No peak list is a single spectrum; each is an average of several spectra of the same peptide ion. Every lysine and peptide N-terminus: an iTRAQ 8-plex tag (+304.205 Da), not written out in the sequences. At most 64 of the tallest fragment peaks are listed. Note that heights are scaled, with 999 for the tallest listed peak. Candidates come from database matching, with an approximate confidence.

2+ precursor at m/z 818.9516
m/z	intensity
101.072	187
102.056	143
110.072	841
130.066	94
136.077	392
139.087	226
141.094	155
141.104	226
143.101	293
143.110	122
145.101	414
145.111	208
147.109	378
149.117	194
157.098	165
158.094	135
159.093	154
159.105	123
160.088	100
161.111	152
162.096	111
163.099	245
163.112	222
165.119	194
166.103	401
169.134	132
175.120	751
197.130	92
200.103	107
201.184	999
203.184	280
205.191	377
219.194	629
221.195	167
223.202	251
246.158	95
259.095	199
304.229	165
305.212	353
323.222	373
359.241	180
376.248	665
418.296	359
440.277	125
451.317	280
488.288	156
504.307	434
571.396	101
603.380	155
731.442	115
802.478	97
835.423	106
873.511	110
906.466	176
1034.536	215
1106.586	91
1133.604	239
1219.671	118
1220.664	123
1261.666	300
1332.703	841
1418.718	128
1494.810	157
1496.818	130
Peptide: AQVQAAFEEIAR
Posterior probability: 99%
Mods: only the fixed ones
Chemical formula: C65[13C]7H117N20[15N]O22
Cleavages seen: 10 of 11
Taxon: Escherichia coli
Fragment ions: 101.072 (imm(Q)) | 102.056 (imm(E)) | 158.094 (y1-NH3) | 175.120 (y1) | 246.158 (y2) | 305.212 (intact tag) | 359.241 (y3) | 376.248 (b1) | 488.288 (y4) | 504.307 (b2) | 603.380 (b3) | 731.442 (b4) | 802.478 (b5) | 835.423 (y7) | 873.511 (b6) | 906.466 (y8) | 1034.536 (y9) | 1133.604 (y10) | 1261.666 (y11)

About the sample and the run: The specimen is from Escherichia coli. The method of fragmentation was HCD.